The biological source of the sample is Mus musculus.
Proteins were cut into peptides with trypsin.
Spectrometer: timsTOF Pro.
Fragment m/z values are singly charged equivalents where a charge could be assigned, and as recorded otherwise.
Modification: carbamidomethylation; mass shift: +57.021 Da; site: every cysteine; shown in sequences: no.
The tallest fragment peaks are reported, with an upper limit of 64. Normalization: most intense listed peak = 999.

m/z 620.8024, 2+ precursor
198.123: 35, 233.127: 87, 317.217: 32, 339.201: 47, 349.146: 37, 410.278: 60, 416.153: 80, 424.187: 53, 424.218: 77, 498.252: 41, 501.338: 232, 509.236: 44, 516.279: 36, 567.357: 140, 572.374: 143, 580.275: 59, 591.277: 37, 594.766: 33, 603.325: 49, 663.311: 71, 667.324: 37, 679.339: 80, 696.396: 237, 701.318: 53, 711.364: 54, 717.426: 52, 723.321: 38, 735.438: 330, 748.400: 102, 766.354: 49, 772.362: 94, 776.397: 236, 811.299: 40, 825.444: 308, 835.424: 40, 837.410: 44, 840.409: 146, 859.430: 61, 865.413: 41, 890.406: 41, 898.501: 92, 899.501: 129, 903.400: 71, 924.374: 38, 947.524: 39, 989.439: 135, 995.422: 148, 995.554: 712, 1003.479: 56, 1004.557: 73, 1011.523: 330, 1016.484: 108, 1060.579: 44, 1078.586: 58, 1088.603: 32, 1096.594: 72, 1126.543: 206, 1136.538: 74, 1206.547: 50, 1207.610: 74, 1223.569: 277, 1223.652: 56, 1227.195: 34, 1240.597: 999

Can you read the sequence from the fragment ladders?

The precursor has m/z 620.8024 and charge 2+, which gives a neutral mass of 1239.590 Da.

y series | from C-terminus | start H2O + H+ (19.018):
y 317.217: +298.199 = a gap, left open
y 567.357: +250.140 = possibly H + L/I (order not shown)
y 696.396: +129.039 = E
y 825.444: +129.048 = E
y 1011.523: +186.079 = W
y 1126.543: +115.020 = D
MH+ minus the last y ion: 114.05 = N

b-ion series, N-terminus onward, starting at 1.007 (a proton):
b 416.153: +415.146 = a gap, left open
b 811.299: +395.146 = a gap, left open
b 924.374: +113.075 = L/I
b 995.422: +71.048 = A
Taking water and the last b ion from MH+ leaves 227.16 = possibly K + V (order not shown)

b 811.299 plus y 567.357 differs from the neutral mass plus two protons by 137.05 = H

Combined: NDWEEHLA[227.16]. These steps give only the mass of each gap. L stands for leucine or isoleucine, which have the same mass.

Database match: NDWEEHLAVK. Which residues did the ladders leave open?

Gap 227.16 -> VK (227.163)
Whole peptide: calculated 1239.588 Da, measured 1239.590.

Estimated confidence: 0.99
Labelled peaks: 1240.597 [precursor], 1011.523 [y8], 825.444 [y7], 696.396 [y6], 1126.543 [y9], 995.422 [b8], 567.357 [y5], 416.153 [b3], 509.236 [internal EEHL], 811.299 [b6], 924.374 [b7], 317.217 [y3]